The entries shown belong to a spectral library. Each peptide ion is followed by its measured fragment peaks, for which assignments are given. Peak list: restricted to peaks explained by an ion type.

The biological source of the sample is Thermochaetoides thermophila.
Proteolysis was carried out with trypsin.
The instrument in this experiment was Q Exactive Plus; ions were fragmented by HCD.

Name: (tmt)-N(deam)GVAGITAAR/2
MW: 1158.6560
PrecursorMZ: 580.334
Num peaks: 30
112.086 1 immonium R-NH3
158.092 5 y1-NH3
173.092 1 internal-TA
175.118 19 y1
229.129 6 y2-NH3
230.170 15 tag ion
300.166 3 y3-NH3
317.192 2 y3
345.196 73 b1
401.212 3 y4-NH3
418.239 2 y4
473.293 3 a3
501.285 4 b3
571.328 8 parent-H2O^2+
572.321 5 b4
588.346 3 y6
629.343 15 b5
659.381 5 y7
714.435 3 a6
742.429 12 b6
758.446 2 y8
797.461 3 y9-H2O
798.450 3 y9-NH3
815.472 100 y9
825.465 4 b7-H2O
843.476 8 b7
886.512 2 a8
896.507 2 b8-H2O
914.515 6 b8
985.548 8 b9
Confidence: 99%

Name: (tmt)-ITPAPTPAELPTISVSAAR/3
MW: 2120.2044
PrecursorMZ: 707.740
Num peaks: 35
141.102 4 internal-PA-CO
169.097 12 internal-PA
171.112 5 internal-TP-CO
175.119 5 y1
181.097 4 internal-TP-H2O
199.107 6 internal-TP
230.170 14 tag ion
270.143 3 internal-TPA
298.139 26 internal-PAE
315.258 3 a1
343.253 5 b1
404.224 3 y4
411.222 5 internal-PAEL
444.301 12 b2
451.259 5 y9^2+
496.241 3 internal-PTPAE
503.292 3 y5
584.397 6 a4
590.325 14 y6
612.391 46 b4
703.409 10 y7
782.496 9 a6
792.481 9 b6-H2O
804.457 11 y8
810.491 46 b6
883.498 5 y9-H2O
884.489 3 y9-NH3
901.508 100 y9
978.580 3 b8
1014.594 8 y10
1107.623 14 b9
1143.636 7 y11
1214.676 4 y12
1220.710 5 b10
1311.724 8 y13
Confidence: 99%